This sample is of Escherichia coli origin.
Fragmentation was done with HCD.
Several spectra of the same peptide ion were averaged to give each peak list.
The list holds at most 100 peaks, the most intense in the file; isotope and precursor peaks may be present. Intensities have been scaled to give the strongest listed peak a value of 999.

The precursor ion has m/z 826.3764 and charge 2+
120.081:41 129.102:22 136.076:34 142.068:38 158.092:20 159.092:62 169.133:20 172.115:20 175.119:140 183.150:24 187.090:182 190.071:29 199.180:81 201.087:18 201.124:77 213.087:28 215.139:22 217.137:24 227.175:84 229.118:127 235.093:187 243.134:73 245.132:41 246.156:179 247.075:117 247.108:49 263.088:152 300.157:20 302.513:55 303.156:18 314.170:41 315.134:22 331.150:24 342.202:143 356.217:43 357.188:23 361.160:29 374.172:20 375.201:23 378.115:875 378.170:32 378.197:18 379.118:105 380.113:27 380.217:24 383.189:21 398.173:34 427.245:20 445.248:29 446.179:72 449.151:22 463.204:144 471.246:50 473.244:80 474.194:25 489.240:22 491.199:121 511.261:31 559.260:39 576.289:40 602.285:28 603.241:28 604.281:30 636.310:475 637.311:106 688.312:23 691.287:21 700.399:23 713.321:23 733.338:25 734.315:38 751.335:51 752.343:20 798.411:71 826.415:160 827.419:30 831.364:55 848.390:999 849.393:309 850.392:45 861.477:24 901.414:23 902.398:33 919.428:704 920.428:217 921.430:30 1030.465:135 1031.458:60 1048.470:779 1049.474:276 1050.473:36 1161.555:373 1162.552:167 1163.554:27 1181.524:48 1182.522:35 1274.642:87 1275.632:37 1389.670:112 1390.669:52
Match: MMDLLEAPDFNEAR, 0.99
PTMs: none; Molecular formula: C70H110N18O24S2; Calculated monoisotopic mass: 1650.7382 Da; Matched intensity: 84%; Bond coverage: 12 of 13
Fragment assignments: y7 (848.390); b3 (378.115); y9 (1048.470); y8 (919.428); y5 (636.310); y10 (1161.555); y7 13C (849.393); y9 13C (1049.474); y8 13C (920.428); a2 (235.093); y2 (246.156); y10 13C (1162.552); b2 (263.088); a4 (463.204); internal DLL (342.202); y1 (175.119); y9-H2O (1030.465); internal DL (229.118); b4 (491.199); internal MD (247.075); y12 (1389.670); y5 13C (637.311); b3 13C (379.118); y11 (1274.642); internal LL (227.175); internal LL-CO (199.180); internal MDLL (473.244); internal DL-CO (201.124); internal LE (243.134); y9-H2O 13C (1031.458); y7-NH3 (831.364); y12 13C (1390.669); y6 (751.335); internal DLLE (471.246); y7 13C2 (850.392); internal LLE (356.217); internal LEA (314.170); immonium F (120.081); a5 (576.289); y6-NH3 (734.315); y11 13C (1275.632); y9 13C2 (1050.473); y8-NH3 (902.398); y8 13C2 (921.430); b5 (604.281); internal PDFNE (603.241); internal PD (213.087); y10 13C2 (1163.554); internal PDFN (474.194); y3-H2O (357.188); b8 (901.414); y3 (375.201); y4 (489.240); internal NEA (315.134); internal LE-CO (215.139); y6 13C (752.343); y1-NH3 (158.092); internal EA (201.087)